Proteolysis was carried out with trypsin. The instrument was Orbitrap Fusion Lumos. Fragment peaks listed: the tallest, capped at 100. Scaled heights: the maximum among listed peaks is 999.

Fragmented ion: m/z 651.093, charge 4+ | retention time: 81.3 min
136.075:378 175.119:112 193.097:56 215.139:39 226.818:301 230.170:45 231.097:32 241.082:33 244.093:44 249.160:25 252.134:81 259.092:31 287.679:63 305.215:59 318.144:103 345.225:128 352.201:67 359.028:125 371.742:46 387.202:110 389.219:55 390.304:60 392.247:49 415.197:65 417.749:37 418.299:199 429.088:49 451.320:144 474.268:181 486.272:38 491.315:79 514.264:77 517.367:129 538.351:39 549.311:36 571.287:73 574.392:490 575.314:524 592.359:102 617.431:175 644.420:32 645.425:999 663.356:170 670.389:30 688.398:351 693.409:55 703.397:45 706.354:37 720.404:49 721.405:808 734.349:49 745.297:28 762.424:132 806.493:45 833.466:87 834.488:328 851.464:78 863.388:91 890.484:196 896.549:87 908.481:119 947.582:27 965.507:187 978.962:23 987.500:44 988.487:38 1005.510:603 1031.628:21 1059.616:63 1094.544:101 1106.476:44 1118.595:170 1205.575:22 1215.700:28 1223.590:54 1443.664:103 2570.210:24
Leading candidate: [+304.2071]-LVGAPPGYVGYEEGGYLTEAVR (confidence 99%)
Formula: C113[13C]7H182N26[15N]2O36 | Observed mass: 2600.343 Da | Residues whose order the peaks leave open: P5-G7, A20-V21
Assignments:
| m/z | ion |
|---|---|
| 175.119 | y1 |
| 345.225 | y3 |
| 474.268 | y4 |
| 575.314 | y5 |
| 688.398 | y6 |
| 851.464 | y7 |
| 908.481 | y8 |
| 965.507 | y9 |
| 1094.544 | y10 |
| 1223.590 | y11 |
| 1443.664 | y13 |
| 978.962 | y18++ |
| 418.299 | b1 |
| 517.367 | b2 |
| 574.392 | b3 |
| 645.425 | b4 |
| 896.549 | b7 |
| 1059.616 | b8 |
| 1215.700 | b10 |
| 670.389 | y6-H2O |
| 1205.575 | y11-H2O |
| 390.304 | a1 |
| 617.431 | a4 |
| 1031.628 | a8 |
| 215.139 | internal LT |
| 231.097 | internal TE |
| 241.082 | internal EE-H2O |
| 244.093 | internal EGG |
| 252.134 | internal PPG |
| 259.092 | internal EE |
| 318.144 | internal PGY |
| 415.197 | internal PPGY |
| 514.264 | internal PPGYV |
| 571.287 | internal PPGYVG |
| 136.075 | imm Y |
| 305.215 | whole tag |